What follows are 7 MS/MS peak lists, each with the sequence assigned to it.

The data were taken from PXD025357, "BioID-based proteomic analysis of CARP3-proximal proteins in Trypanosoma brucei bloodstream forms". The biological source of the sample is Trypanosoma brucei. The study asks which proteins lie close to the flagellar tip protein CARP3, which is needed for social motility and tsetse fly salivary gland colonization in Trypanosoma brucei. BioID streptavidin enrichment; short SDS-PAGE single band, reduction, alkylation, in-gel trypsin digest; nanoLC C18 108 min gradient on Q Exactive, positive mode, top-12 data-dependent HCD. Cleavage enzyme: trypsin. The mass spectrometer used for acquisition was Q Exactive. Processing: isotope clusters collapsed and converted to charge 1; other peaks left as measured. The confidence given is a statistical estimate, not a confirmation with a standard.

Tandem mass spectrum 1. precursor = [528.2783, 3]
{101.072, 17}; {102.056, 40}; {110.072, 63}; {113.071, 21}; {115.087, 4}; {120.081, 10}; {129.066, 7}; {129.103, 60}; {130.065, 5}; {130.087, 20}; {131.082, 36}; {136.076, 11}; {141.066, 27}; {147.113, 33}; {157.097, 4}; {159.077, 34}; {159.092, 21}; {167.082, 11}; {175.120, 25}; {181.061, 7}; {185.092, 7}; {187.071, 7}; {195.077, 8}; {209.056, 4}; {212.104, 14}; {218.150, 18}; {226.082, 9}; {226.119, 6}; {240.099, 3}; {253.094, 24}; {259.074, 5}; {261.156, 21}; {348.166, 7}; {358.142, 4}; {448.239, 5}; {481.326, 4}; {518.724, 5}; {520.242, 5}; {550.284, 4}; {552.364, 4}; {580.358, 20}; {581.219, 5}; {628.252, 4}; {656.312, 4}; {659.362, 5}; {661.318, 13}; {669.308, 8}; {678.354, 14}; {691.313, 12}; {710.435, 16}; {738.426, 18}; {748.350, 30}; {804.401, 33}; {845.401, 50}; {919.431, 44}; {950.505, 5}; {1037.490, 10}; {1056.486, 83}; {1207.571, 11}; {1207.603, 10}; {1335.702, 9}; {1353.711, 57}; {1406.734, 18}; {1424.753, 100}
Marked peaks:
- Q immonium, 101.07
- E immonium, 102.06
- y(1)-H2O, 129.10
- y(1)-NH3, 130.09
- a(2), 131.08
- b(2)-H2O, 141.07
- y(1), 147.11
- b(2), 159.08
- b(3)-H2O, 212.10
- y(2), 218.15
- y(6), 661.32
- a(8), 710.44
- b(8), 738.43
- y(7), 748.35
- y(8), 845.40
- y(13)-H2O, 1335.70
- y(13), 1353.71
- y(14)-H2O, 1406.73
- y(14), 1424.75
What it could be:
* GTAGVRPVPSGEQEAK	0.90

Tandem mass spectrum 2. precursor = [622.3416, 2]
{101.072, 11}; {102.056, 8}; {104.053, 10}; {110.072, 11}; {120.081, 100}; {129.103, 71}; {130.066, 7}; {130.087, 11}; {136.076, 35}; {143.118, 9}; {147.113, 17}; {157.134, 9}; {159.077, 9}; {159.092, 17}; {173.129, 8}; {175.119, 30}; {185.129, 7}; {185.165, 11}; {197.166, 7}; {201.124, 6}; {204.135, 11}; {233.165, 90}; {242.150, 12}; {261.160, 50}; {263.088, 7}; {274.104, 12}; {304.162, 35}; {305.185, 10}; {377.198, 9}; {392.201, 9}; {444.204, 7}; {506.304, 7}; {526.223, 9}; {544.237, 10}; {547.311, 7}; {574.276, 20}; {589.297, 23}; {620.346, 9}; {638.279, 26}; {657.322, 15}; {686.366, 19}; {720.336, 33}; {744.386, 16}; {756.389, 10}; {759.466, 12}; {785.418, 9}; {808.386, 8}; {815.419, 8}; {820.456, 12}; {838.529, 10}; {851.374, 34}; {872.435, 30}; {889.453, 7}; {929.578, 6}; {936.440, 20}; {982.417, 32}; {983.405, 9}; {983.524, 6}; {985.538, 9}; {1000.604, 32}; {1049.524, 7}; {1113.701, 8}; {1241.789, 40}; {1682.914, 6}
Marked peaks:
- Q immonium, 101.07
- M immonium, 104.05
- F immonium, 120.08
- y(1)-H2O, 129.10
- y(1)-NH3, 130.09
- Y immonium, 136.08
- y(1), 147.11
- a(2), 233.17
- b(2), 261.16
- y(5), 620.35
- y(7), 820.46
- y(8), 983.52
What it could be:
* FIYSITIQMK	0.90

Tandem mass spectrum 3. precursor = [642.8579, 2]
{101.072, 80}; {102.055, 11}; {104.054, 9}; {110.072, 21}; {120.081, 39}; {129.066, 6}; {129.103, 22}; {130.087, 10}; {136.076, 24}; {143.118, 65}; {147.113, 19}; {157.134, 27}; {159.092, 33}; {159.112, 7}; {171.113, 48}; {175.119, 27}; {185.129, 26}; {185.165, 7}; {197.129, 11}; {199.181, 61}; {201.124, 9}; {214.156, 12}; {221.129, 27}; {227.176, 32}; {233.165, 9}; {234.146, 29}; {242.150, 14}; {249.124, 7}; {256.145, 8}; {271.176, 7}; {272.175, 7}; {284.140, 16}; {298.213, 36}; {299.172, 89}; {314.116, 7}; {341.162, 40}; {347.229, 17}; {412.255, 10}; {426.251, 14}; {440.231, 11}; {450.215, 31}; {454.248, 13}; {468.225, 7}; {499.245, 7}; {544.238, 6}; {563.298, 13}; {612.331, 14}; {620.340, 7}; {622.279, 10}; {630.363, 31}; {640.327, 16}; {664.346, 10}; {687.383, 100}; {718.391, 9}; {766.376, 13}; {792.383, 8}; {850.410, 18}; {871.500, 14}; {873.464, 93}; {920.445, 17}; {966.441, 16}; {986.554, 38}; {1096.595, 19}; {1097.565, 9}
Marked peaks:
- Q immonium, 101.07
- y(1)-H2O, 129.10
- y(1)-NH3, 130.09
- a(2), 143.12
- y(1), 147.11
- W immonium, 159.09
- b(2), 171.11
- int(IS), 201.12
- int(LQ-CO), 214.16
- y(2), 234.15
- int(LQ), 242.15
- int(PW-CO), 256.15
- a(3), 271.18
- int(PW), 284.14
- b(3), 299.17
- int(WGP), 341.16
- y(3), 347.23
- b(4), 412.26
- int(LWGP), 454.25
- y(5), 630.36
- y(6), 687.38
- y(7), 873.46
- y(8), 986.55
- y(9)-H2O, 1096.60
What it could be:
* GLQLWGPWISK	0.99

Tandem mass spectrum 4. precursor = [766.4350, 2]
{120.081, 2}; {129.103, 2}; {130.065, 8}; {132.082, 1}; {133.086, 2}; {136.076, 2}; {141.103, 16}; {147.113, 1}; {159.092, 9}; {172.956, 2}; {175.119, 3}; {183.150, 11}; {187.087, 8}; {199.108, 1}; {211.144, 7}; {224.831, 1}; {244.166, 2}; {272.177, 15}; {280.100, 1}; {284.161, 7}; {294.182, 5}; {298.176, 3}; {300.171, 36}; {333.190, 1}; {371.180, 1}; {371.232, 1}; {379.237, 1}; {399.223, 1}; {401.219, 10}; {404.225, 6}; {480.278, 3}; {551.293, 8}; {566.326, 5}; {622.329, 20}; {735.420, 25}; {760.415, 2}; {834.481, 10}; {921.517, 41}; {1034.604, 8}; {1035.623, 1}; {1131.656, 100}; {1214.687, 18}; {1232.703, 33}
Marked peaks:
- F immonium, 120.08
- W immonium, 159.09
- y(1), 175.12
- int(PL-CO), 183.15
- int(TP), 199.11
- int(PL), 211.14
- a(2), 272.18
- int(PLS), 298.18
- b(2), 300.17
- y(3), 333.19
- int(SVLA), 371.23
- int(TPLS), 399.22
- b(3), 401.22
- y(4), 404.23
- y(5), 551.29
- y(11)²⁺, 566.33
- y(6), 622.33
- y(7), 735.42
- y(8), 834.48
- y(9), 921.52
- y(10), 1034.60
- y(11), 1131.66
- y(12)-H2O, 1214.69
- y(12), 1232.70
What it could be:
* LWTPLSVLAFATGR	0.99

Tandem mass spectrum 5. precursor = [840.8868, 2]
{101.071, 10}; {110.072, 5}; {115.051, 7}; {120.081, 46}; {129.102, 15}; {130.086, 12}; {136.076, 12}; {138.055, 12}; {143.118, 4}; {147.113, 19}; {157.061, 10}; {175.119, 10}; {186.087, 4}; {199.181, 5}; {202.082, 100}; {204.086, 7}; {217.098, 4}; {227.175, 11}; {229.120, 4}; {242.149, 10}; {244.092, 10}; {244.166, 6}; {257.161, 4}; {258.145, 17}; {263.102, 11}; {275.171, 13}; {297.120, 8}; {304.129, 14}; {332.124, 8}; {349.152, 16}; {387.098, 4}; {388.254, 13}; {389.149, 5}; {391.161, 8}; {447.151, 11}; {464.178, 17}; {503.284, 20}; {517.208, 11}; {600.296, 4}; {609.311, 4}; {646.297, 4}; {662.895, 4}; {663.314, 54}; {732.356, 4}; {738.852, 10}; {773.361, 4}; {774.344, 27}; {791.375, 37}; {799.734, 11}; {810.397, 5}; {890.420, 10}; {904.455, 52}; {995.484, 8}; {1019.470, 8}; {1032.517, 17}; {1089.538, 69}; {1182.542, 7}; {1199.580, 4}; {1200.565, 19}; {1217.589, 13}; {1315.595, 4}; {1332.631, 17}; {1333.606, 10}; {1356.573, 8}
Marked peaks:
- Q immonium, 101.07
- F immonium, 120.08
- y(1)-H2O, 129.10
- y(1)-NH3, 130.09
- y(1), 147.11
- int(QG), 186.09
- b(2), 202.08
- int(DL), 229.12
- int(QL), 242.15
- int(DQ), 244.09
- y(2)-H2O, 257.16
- y(2)-NH3, 258.15
- int(FD), 263.10
- y(2), 275.17
- b(3)-NH3, 332.12
- b(3), 349.15
- y(3), 388.25
- int(C[+57.0215]DL), 389.15
- int(FDQ), 391.16
- b(4)-NH3, 447.15
- b(4), 464.18
- y(4), 503.28
- int(LQC[+57.0215]D), 517.21
- y(10)-H2O²⁺, 600.30
- y(5), 663.31
- y(6)-H2O, 773.36
- y(6)-NH3, 774.34
- y(6), 791.38
- y(7), 904.46
- y(8), 1032.52
- y(9), 1089.54
- y(10)-H2O, 1199.58
- y(10)-NH3, 1200.57
- y(10), 1217.59
- y(11)-NH3, 1315.60
- y(11), 1332.63
What it could be:
* SNFDQGQLQC[+57.0215]DLQK	0.99

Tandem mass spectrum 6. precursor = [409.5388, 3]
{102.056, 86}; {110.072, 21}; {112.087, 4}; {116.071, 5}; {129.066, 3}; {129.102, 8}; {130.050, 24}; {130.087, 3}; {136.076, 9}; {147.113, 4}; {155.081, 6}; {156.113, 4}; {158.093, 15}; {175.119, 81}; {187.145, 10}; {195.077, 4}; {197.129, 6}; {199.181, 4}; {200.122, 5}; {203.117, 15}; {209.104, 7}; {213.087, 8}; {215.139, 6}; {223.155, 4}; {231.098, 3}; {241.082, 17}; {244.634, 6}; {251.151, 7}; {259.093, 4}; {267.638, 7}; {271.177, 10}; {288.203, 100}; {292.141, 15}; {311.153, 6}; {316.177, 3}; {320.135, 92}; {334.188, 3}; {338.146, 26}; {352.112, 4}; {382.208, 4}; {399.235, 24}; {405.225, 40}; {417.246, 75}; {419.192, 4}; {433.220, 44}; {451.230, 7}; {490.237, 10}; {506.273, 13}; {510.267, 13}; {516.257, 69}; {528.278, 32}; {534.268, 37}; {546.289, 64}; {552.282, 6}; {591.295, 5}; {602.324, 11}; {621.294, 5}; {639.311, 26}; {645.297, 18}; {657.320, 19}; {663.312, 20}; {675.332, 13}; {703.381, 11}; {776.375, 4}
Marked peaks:
- a(1), 102.06
- H immonium, 110.07
- R-NH3 immonium, 112.09
- y(1)-NH3, 158.09
- y(1), 175.12
- int(IT-CO), 187.15
- int(IT-H2O), 197.13
- y(3)-H2O²⁺, 200.12
- int(AH), 209.10
- int(TE-H2O), 213.09
- int(IT), 215.14
- int(HI-CO), 223.16
- int(TE), 231.10
- int(EE-H2O), 241.08
- int(HI), 251.15
- int(EE), 259.09
- b(5)-H2O²⁺, 267.64
- y(2)-NH3, 271.18
- y(2), 288.20
- b(3)-H2O, 320.14
- b(3), 338.15
- y(3)-H2O, 399.24
- y(3), 417.25
- b(4)-H2O, 433.22
- b(4), 451.23
- y(4)-H2O, 528.28
- b(5)-H2O, 534.27
- y(4), 546.29
- b(5), 552.28
- y(5)-H2O, 657.32
- b(6)-H2O, 663.31
- y(5), 675.33
- y(6), 776.38
What it could be:
* EAHITEEELR	0.99

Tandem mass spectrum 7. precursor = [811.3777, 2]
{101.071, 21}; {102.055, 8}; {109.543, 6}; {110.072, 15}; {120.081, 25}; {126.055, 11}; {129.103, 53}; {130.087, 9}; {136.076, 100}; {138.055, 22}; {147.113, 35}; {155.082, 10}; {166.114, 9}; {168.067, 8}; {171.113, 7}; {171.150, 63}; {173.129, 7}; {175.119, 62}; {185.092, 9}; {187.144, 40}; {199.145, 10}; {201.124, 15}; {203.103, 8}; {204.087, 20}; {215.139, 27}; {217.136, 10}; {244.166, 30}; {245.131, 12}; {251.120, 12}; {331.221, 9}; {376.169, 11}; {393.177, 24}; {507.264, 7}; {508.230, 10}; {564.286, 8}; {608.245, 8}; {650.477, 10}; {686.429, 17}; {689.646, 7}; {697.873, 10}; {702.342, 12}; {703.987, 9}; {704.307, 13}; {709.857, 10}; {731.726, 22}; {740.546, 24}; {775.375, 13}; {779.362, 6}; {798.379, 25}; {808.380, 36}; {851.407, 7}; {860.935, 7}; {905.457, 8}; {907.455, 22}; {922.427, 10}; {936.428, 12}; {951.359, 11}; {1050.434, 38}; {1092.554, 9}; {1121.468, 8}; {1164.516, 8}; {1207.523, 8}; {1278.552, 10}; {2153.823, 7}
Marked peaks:
- Q immonium, 101.07
- E immonium, 102.06
- y(1), 175.12
- a(2), 187.14
- b(2), 215.14
- y(5), 608.25
- y(12)²⁺, 704.31
- y(8), 936.43
- y(10), 1164.52
- y(11), 1278.55
What it could be:
* TIENLDQSLSC[+57.0215]GER	0.90